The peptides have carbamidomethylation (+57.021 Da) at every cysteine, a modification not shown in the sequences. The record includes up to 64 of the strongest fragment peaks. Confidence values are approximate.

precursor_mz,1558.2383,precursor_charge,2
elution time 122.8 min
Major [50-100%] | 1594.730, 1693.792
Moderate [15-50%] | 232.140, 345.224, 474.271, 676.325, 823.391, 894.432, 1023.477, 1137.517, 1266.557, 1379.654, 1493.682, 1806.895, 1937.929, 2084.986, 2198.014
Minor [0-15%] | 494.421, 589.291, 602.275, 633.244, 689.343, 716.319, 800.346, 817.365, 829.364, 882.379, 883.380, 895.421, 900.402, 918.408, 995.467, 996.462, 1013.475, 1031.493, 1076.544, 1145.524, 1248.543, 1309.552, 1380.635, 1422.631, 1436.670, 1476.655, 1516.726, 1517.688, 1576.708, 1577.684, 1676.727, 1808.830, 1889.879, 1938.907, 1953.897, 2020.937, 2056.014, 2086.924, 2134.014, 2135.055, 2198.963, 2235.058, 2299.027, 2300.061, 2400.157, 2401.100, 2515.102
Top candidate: AISDSQNTTLM[Oxidation]MIVTNLENEAFSDELGR
ID confidence: 65%
Other contenders: AISDSQNTTLMM[Oxidation]IVTNLENEAFSDELGR 35%
Same sequence; the site is what is uncertain.
Protein's organism: Bacillus atrophaeus
Peak identities, assuming the first: y2 (232.140), y3 (345.224), y4 (474.271), y5 (589.291), b6 (602.275), y6 (676.325), b7 (716.319), b8-NH3 (800.346), b8 (817.365), y7 (823.391), y8 (894.432), y16-NH3(2+) (895.421), b9-H2O (900.402), b9 (918.408), b10-H2O (1013.475), y9 (1023.477), b10 (1031.493), y10 (1137.517), y11-H2O (1248.543), y11 (1266.557), b12 (1309.552), y12 (1379.654), y25(2+) (1422.631), y13-NH3 (1476.655), y13 (1493.682), y14-H2O (1576.708), y14-NH3 (1577.684), y14 (1594.730), y15 (1693.792), y16 (1806.895), y17 (1937.929), y18 (2084.986), y19 (2198.014), y21 (2400.157)

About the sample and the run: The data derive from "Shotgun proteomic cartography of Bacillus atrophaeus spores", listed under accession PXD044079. The sample material stems from Bacillus atrophaeus ATCC 9372. Conditions of this sample: strain: ATCC 9372; material: spores; extract: SDS-PAGE single band, trypsin digest. The digestion used trypsin. Measurements were performed with Q Exactive HF as the instrument.